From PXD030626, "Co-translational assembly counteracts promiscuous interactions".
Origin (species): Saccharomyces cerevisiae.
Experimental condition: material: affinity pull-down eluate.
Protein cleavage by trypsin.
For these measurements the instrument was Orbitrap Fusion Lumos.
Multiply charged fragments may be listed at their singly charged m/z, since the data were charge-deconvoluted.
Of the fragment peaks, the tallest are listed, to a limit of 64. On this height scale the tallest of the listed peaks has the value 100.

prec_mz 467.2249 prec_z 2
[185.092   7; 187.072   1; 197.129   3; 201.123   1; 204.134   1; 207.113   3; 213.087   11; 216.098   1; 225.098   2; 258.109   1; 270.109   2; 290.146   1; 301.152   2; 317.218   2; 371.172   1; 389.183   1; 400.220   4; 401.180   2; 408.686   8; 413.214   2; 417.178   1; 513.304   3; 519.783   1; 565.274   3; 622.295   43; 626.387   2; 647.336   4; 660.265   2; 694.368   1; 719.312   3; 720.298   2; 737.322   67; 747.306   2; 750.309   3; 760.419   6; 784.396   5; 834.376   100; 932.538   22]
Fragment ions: 290.146 -> y2 +DR, 565.274 -> y4 +FQ, 622.295 -> y5 +G, 737.322 -> y6 +D, 834.376 -> y7 +P, 197.129 -> b2 +VP, 401.180 -> y3-NH3, 719.312 -> y6-H2O, 720.298 -> y6-NH3, 408.686 -> y7-H2O 2+, 185.092 -> internal PD-CO, 213.087 -> internal PD, 270.109 -> internal PDG, 417.178 -> internal PDGF, 660.265 -> internal PDGFQD
Peptide: VPDGFQDR
Assignment confidence: 99%
Mods: none; Formula: C40H60N12O14; Calculated monoisotopic mass: 932.4352 Da; Error: +0.1 ppm; Intensity explained: 78%; Bonds covered: 5 of 7; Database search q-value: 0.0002; From protein: DNA-directed RNA polymerase III subunit RPC1 (RPO31, P04051); Order not shown by the fragments: F5-Q6, D7-R8